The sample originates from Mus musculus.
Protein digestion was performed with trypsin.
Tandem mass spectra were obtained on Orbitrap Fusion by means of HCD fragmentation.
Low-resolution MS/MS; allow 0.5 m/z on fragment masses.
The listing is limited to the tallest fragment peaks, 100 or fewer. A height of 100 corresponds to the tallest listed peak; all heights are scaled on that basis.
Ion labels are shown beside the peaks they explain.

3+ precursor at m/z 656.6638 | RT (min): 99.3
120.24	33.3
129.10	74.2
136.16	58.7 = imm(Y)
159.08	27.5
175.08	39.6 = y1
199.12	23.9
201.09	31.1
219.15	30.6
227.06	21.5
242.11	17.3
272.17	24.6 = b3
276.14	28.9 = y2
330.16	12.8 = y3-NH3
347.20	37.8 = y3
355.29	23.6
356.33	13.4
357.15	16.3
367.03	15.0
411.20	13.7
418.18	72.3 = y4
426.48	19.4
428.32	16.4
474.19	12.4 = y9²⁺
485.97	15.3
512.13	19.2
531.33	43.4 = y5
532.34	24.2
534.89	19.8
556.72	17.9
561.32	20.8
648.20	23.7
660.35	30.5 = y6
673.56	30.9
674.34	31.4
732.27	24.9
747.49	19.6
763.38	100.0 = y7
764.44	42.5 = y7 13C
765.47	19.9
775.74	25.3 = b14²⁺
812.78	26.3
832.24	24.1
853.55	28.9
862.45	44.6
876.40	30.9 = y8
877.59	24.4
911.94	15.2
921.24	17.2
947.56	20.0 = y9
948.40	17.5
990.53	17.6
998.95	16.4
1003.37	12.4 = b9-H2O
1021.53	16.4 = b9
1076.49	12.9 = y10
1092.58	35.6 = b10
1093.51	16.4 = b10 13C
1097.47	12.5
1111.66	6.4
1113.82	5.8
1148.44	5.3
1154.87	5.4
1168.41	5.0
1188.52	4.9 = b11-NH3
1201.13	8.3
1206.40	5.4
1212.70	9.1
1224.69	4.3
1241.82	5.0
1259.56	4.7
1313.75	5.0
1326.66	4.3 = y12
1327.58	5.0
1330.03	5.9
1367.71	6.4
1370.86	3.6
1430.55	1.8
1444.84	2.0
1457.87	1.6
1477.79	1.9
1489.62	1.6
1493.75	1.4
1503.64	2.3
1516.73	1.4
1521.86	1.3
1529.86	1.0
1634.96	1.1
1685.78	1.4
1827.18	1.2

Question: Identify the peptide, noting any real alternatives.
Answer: VATLEQSYEALCELAATR
Probability correct: 0.99